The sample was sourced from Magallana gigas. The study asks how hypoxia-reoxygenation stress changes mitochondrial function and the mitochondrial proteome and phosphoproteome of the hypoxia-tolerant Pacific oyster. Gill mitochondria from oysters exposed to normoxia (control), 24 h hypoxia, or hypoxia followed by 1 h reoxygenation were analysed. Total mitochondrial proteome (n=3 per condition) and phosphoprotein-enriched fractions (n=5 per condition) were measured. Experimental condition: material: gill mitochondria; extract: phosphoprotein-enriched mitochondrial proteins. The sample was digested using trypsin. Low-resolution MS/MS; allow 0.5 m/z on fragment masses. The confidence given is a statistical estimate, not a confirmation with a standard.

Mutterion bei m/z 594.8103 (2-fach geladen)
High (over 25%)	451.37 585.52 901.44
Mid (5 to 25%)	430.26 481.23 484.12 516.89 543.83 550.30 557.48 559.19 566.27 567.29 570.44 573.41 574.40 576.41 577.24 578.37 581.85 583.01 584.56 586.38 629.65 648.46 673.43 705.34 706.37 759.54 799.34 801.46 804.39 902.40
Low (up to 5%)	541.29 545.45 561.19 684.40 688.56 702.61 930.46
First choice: VGMPVGSMPVSK
How sure: 0.99
PTMs: none
Elemental formula: C51H89N13O15S2
Precursor error: +1.5 ppm
Cleavages seen: 8 of 11
From protein: Protein kinase domain-containing protein (A0A8W8K1H9)
Location: 105-116
Species: Magallana gigas
Stretches of unproven order: P9-K12
Annotation:
- 451.37: y9²⁺
- 585.52: precursor-H2O²⁺
- 901.44: y9
- 516.89: y10²⁺
- 705.34: y7
- 902.40: y9 iso1
- 484.12: b5
- 759.54: b8
- 430.26: y4
- 648.46: y6
- 804.39: y8
- 706.37: y7 iso1
- 561.19: y5
- 541.29: b6
- 545.45: y11²⁺